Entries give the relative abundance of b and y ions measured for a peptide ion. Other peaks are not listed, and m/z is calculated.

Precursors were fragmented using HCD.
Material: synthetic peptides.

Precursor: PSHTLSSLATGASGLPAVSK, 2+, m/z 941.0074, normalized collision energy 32
147.113 5% "y1"
234.145 26% "y2"
322.151 10% "b3"
333.213 13% "y3"
404.250 4% "y4"
423.199 17% "b4"
501.303 100% "y5"
526.772 2% "b11^2"
536.283 12% "b5"
562.291 3% "b12^2"
614.387 5% "y6"
623.315 9% "b6"
634.318 3% "b14^2"
671.409 10% "y7"
690.859 1% "b15^2"
710.347 8% "b7"
739.386 1% "b16^2"
758.441 11% "y8"
774.904 1% "b17^2"
823.431 8% "b8"
824.439 3% "b18^2"
829.478 3% "y9"
848.965 4% "y18^2"
886.499 13% "y10"
892.481 1% "y19^2"
894.468 12% "b9"
987.547 15% "y11"
995.516 6% "b10"
1052.537 4% "b11"
1058.584 16% "y12"
1123.574 6% "b12"
1171.668 7% "y13"
1210.606 3% "b13"
1258.700 9% "y14"
1267.628 7% "b14"
1345.732 18% "y15"
1380.712 16% "b15"
1458.816 8% "y16"
1548.802 2% "b17"
1559.864 5% "y17"
1647.870 1% "b18"

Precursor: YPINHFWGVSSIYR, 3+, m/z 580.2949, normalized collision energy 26
175.119 4% "y1"
226.137 1% "y3^2"
261.123 9% "b2"
269.653 1% "y4^2"
313.169 7% "y5^2"
338.182 9% "y2"
362.703 1% "y6^2"
386.692 5% "b6^2"
451.266 10% "y3"
479.732 13% "b7^2"
484.253 5% "y8^2"
488.250 4% "b4"
508.243 18% "b8^2"
538.298 26% "y4"
557.777 9% "b9^2"
557.788 9% "y9^2"
601.293 4% "b10^2"
625.330 100% "y5"
626.317 34% "y10^2"
683.339 13% "y11^2"
724.399 13% "y6"
739.881 29% "y12^2"
772.378 15% "b6"
781.420 65% "y7"
788.407 76% "y13^2"
958.457 3% "b7"
967.500 23% "y8"
1015.478 13% "b8"
1114.547 11% "b9"
1114.568 11% "y9"
1251.627 2% "y10"

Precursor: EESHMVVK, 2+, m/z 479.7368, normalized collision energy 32
147.113 100% "y1"
246.181 41% "y2"
259.092 10% "b2"
307.178 11% "y5^2"
345.250 9% "y3"
350.694 18% "y6^2"
476.290 28% "y4"
483.183 7% "b4"
613.349 15% "y5"
614.224 13% "b5"
700.381 39% "y6"
713.292 14% "b6"
812.361 8% "b7"
829.424 6% "y7"

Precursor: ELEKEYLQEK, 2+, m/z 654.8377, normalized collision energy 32
147.113 56% "y1"
243.134 52% "b2"
276.155 57% "y2"
372.177 12% "b3"
404.214 33% "y3"
469.253 37% "y7^2"
500.271 9% "b4"
517.298 40% "y4"
533.774 35% "y8^2"
590.316 38% "y9^2"
629.314 19% "b5"
680.361 72% "y5"
792.377 24% "b6"
809.404 100% "y6"
905.461 15% "b7"
937.499 69% "y7"
1033.520 9% "b8"
1066.542 55% "y8"
1162.563 9% "b9"
1179.626 1% "y9"

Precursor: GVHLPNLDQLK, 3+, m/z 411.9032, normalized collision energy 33
147.113 32% "y1"
157.097 3% "b2"
252.650 6% "b5^2"
260.197 36% "y2"
294.156 100% "b3"
308.687 4% "y5^2"
309.672 6% "b6^2"
388.255 27% "y3"
407.240 86% "b4"
503.282 100% "y4"
504.293 32% "b5"
616.366 40% "y5"
618.336 28% "b6"
730.409 9% "y6"
827.462 3% "y7"

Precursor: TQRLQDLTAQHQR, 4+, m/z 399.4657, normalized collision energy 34
175.119 50% "y1"
193.611 6% "b3^2"
220.622 24% "y3^2"
230.114 7% "b2"
284.651 7% "y4^2"
303.178 60% "y2"
320.170 26% "y5^2"
370.694 59% "y6^2"
371.696 11% "b6^2"
386.215 19% "b3"
427.236 13% "y7^2"
428.238 7% "b7^2"
440.236 100% "y3"
455.916 10% "y11^3"
484.749 9% "y8^2"
498.603 13% "y12^3"
499.299 12% "b4"
514.280 8% "b9^2"
568.295 75% "y4"
627.357 4% "b5"
639.332 91% "y5"
740.380 58% "y6"
742.384 18% "b6"
853.464 5% "y7"
855.468 5% "b7"
968.491 4% "y8"